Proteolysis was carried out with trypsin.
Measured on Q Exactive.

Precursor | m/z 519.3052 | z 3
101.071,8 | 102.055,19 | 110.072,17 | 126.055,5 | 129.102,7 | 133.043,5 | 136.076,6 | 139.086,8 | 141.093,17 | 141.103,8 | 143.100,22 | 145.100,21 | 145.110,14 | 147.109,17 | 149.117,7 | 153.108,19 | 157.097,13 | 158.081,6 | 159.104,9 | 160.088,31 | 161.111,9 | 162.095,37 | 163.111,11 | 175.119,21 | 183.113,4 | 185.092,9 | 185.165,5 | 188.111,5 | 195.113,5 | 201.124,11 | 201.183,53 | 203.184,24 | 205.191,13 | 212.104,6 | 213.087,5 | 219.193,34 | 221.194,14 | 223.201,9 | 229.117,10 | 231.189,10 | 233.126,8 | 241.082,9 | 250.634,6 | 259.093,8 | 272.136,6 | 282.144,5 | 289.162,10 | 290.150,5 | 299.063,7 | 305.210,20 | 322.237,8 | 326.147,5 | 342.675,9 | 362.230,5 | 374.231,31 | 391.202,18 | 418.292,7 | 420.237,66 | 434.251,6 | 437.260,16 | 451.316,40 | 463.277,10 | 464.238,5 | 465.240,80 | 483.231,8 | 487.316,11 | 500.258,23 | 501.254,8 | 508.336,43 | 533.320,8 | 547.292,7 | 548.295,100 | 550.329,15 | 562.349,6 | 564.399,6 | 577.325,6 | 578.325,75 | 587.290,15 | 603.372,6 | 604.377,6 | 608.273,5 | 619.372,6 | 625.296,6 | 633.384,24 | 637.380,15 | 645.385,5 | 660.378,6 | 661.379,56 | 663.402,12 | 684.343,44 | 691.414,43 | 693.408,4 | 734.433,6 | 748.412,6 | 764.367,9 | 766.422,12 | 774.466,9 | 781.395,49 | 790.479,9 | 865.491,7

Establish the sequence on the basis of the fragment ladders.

The precursor appears at m/z 519.3052 with charge 3+; its neutral mass is 1554.894 Da.

Starting from water plus a proton (19.018), the y series reads from the C-terminus:
y1 451.316: +432.298 = K(+304.21)
y2 508.336: +57.020 = G
y3 637.380: +129.044 = E
y4 766.422: +129.042 = E
y5 865.491: +99.069 = V
From the last y ion to the intact peptide (MH+): 690.41 = an open gap

b ladder, starting at 1.007 for a proton, read from the N-terminus:
b1 465.240: +464.233 = C(+57.02) with the terminal +304.21
b2 578.325: +113.085 = L/I
b3 691.414: +113.089 = L/I
b4 790.479: +99.065 = V

Result: (+304.21)-C(+57.02)IIVEEGK(+304.21), 1554.890 Da (calculated). Telling L from I takes more than these masses.

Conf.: secure, 99%
Assigned peaks: 102.055 Imm-E, 133.043 Imm-C(cam), 305.210 whole tag, 451.316 y1, 465.240 b1, 508.336 y2, 550.329 a2, 578.325 b2, 619.372 y3-18, 637.380 y3, 691.414 b3, 748.412 y4-18, 766.422 y4, 790.479 b4, 865.491 y5
Further peaks fit a co-eluting peptide: (+304.21)-DQLLPPSPNNR/3 at m/z 518.96, with 175.119 y1, 289.162 y2, 500.258 y4, 548.295 b2, 587.290 y5, 661.379 b3, 684.343 y6, 774.466 b4, 781.395 y7